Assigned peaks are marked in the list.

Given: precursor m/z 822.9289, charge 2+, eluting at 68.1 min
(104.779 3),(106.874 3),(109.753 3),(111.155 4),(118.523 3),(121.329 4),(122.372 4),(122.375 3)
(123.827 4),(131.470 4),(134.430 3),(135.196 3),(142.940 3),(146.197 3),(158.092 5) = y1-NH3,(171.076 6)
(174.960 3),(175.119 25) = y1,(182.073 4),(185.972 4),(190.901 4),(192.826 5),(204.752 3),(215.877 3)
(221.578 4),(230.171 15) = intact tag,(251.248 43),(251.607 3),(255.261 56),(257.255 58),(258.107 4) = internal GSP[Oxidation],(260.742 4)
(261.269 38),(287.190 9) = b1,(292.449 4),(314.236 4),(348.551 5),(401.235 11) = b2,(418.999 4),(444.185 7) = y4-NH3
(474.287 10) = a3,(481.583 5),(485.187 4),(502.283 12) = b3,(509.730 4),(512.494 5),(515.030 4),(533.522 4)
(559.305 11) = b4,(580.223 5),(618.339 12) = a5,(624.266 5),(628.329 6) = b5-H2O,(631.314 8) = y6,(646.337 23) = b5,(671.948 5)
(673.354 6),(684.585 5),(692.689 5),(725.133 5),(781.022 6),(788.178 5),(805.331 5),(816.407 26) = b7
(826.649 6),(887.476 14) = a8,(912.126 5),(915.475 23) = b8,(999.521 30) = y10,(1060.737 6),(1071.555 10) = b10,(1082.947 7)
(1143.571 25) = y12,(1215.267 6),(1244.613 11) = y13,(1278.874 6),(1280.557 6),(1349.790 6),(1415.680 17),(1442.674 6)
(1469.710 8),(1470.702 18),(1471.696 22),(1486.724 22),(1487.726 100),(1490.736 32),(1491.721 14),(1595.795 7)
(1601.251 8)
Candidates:
1) [TMT6plex]-GNTGSP[Oxidation]GVVGLNGDR	75%
Observed mass: 1643.843 Da

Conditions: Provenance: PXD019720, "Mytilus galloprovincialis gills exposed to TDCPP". The sample material stems from Mytilus galloprovincialis. Sample conditions: run type: fraction series; material: gills; mixed conditions: control, solvent control (acetone) and TDCPP 10 µg/L at 7 and 28 days; extract: high pH reversed-phase peptide fraction; fraction: fraction 3. The proteins underwent trypsin digestion. Mass spectrometer: LTQ Orbitrap Elite.